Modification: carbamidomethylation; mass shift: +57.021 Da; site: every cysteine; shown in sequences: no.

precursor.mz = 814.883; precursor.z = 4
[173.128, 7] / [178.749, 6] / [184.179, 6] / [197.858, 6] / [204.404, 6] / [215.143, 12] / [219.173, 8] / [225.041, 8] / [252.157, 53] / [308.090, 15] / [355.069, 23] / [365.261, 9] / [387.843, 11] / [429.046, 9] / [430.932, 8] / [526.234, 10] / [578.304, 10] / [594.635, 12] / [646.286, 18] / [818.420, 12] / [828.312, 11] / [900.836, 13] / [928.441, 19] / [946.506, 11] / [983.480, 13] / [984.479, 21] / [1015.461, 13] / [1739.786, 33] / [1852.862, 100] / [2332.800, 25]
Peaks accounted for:
1739.79	y14
1852.86	y15 +L
983.48	y16++ +L
646.29	b6
Candidates, best first:
1. SSRPSMDSEGGSLLLDEDSEVFKMLQENR 0.60
2. something else 0.40
Observed mass: 3255.503 Da

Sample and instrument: Organism: Homo sapiens. Sample details: material: kidney glomeruli (laser-microdissected, FFPE biopsy); clinical group: primary focal segmental glomerulosclerosis. Digestion protease: trypsin. Instrument | Q Exactive.